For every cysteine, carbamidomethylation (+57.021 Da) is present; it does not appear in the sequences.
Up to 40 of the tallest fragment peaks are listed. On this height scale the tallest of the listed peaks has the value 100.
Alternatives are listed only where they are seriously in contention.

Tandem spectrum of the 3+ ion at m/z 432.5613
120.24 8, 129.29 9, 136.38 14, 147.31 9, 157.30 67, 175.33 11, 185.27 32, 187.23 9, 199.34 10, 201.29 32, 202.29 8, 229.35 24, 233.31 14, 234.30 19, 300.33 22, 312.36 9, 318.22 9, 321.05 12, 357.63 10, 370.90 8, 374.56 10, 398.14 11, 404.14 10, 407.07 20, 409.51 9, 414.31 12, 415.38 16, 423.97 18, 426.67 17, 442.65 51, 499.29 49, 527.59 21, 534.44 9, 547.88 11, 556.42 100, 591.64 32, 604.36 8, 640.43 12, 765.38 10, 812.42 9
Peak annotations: 175.33 [y1 +R]; 312.36 [y2 +H]; 527.59 [y4 +TN]; 640.43 [y5 +L]; 321.05 [y5^2+]; 812.42 [y7 +GD]; 407.07 [y7^2+]; 442.65 [y8^2+ +A]; 556.42 [y10^2+ +DL]; 185.27 [b2 +AL]; 300.33 [b3 +D]; 157.30 [a2 or y1-18]
Candidate: ALDLAGDLTNHR - 0.99
PTMs: none
Molecular formula: C54H90N18O19
Calculated mass: 1294.6630 Da
Matched intensity: 47%
Bonds covered: 8 of 11
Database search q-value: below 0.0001
Protein: Nuclear protein MDM1 (Mdm1, Q9D067)
Position in protein: 390-401
Taxon: Mus musculus

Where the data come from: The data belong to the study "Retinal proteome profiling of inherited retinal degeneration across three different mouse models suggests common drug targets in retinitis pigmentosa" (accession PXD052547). Sampled organism(s): Mus musculus. Experimental condition: material: retina; genotype: RhoP23H/WT heterozygous; health: retinitis pigmentosa model (autosomal dominant). Peptides were produced with trypsin as the protease. Instrument = Orbitrap Fusion Lumos; fragmentation = HCD. Fragment m/z values are accurate only to about 0.5.